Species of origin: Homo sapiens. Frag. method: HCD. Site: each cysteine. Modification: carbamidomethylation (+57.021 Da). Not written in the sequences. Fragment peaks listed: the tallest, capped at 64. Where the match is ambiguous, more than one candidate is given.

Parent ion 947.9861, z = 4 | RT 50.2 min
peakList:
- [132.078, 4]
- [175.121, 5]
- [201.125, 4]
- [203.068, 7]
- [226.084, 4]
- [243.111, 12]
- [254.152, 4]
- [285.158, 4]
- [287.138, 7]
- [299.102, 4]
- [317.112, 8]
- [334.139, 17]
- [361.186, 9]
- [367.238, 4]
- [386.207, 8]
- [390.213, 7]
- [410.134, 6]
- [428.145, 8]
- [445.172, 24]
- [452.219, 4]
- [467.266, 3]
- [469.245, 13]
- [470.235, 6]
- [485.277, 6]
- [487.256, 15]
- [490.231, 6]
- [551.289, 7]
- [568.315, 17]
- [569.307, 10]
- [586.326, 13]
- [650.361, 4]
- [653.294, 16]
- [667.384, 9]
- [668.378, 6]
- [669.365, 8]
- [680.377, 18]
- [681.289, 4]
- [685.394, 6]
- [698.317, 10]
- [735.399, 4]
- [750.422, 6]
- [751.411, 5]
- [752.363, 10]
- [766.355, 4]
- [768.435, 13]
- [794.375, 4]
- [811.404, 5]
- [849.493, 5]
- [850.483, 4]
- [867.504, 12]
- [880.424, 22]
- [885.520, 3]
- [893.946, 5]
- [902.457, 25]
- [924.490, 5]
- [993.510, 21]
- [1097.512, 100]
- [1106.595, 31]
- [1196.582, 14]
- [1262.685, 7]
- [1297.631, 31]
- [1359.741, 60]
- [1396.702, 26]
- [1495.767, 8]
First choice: MVLTKMKEIAEAYLGKTVTNAVVTVPAYFNDSQR with an M+1 precursor (confidence 0.35); else MVLTKMKEIAEAYLGKTVTN(deam)AVVTVPAYFNDSQR (confidence 0.25)
Neutral mass: 3787.915 Da (M+1 peak)
What each peak is for the first candidate: 175.121 [y1], 285.158 [int. NAV], 287.138 [int. TNA], 299.102 [int. NDS-H2O], 317.112 [int. NDS], 386.207 [int. VTNA], 390.213 [y3], 445.172 [int. NDSQ], 766.355 [y6], 1097.512 [y9], 1196.582 [y10], 1297.631 [y11], 1396.702 [y12], 1495.767 [y13]